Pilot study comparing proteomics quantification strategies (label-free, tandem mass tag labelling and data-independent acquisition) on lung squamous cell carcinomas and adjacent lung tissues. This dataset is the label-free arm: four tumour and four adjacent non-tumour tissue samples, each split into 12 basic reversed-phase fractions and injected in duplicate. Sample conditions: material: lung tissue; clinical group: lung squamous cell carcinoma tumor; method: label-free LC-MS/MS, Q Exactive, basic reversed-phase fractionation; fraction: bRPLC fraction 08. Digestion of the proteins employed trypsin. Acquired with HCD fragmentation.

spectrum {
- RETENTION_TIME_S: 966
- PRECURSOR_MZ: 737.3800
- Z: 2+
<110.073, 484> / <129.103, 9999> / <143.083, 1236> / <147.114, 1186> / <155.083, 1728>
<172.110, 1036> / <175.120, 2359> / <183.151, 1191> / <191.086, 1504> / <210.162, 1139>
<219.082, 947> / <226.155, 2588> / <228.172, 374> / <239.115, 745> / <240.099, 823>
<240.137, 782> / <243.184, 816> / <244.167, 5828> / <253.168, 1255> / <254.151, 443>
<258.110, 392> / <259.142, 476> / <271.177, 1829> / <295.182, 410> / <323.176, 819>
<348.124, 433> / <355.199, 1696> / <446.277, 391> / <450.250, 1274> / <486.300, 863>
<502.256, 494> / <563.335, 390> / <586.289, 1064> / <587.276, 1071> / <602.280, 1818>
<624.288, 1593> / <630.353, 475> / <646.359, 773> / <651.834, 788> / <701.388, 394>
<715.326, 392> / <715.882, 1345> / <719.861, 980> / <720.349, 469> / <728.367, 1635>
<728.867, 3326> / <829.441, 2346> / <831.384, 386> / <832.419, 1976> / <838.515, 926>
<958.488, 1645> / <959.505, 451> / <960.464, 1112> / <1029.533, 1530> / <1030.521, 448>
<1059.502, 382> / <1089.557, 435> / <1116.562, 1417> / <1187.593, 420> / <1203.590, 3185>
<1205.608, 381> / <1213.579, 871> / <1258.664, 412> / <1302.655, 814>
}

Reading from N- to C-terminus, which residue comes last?
That is lysine (K).

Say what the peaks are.
147.114,y1
244.167,y2
502.256,y4
630.353,y5
701.388,y6
829.441,y8
958.488,y9
1029.533,y10
1116.562,y11
1203.590,y12
1302.655,y13
651.834,y13^2
172.110,b1
271.177,b2
129.103,y1-H2O
226.155,y2-H2O
355.199,y3-H2O
253.168,b2-H2O
254.151,b2-NH3
1213.579,b12-NH3
243.184,a2
728.367,prec-H2O^2
728.867,prec-NH3^2
143.083,int(AA)
240.099,int(AEG-H2O)
258.110,int(AEG)

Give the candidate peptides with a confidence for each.
1. [Carbamyl]-KVSSAEGAAKEEPK, 0.99

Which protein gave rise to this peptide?
Non-histone chromosomal protein HMG-14 (HMGN1, P05114), residues 5 to 18.

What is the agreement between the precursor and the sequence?
The error is -1.1 ppm, given a calculated m/z of 737.3808.

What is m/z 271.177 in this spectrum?
The peak at m/z 271.177 belongs to b2, i.e. the first 2 residues (KV), charge 1+.

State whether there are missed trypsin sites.
2 skipped, after K1 and K10.